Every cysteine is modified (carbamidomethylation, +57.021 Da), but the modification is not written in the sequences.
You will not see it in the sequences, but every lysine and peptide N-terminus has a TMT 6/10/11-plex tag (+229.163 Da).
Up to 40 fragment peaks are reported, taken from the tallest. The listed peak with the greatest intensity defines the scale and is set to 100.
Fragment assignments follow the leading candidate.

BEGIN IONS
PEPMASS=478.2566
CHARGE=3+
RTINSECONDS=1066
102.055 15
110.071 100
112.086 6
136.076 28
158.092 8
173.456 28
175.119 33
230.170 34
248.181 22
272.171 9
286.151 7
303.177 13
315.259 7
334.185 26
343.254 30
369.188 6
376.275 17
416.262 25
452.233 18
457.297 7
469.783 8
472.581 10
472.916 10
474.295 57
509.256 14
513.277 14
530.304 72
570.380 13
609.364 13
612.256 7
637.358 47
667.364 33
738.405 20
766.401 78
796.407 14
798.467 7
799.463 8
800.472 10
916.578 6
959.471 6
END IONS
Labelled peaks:
mz,ion
110.071,imm H
766.401,b4
530.304,y4
474.295,b2
637.358,b3
230.170,cleaved tag
175.119,y1
667.364,y5
343.254,b1
136.076,imm Y
334.185,y5(2+)
416.262,y3
738.405,a4
452.233,b5(2+)
102.055,imm E
796.407,y6
509.256,b6(2+)
513.277,y4-17
609.364,a3
303.177,y2
472.916,precursor-17(3+) iso1
472.581,precursor-17(3+)
158.092,y1-17
286.151,y2-17
315.259,a1
112.086,imm R-17
959.471,y7
Putative IDs:
- LMYEHNLQR, confident
Chemical formula: C60[13C]4H102N17[15N]O17S; Calculated mass: 1431.7496 Da; Precursor mass error: -1.1 ppm; Share of listed intensity explained: 83%; Backbone bonds with an ion: 8 of 8; Protein match: Protein PTHB1 (BBS9, Q3SYG4); Position in protein: 125-133; Residues whose order the peaks leave open: none

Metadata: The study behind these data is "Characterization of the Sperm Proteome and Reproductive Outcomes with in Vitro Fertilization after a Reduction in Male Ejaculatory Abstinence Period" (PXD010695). The sample was sourced from Homo sapiens. Conditions of this sample: material: sperm from semen; clinical group: normal. Enzyme used for proteolysis: trypsin. Fragmentation: HCD; instrument: Orbitrap Fusion.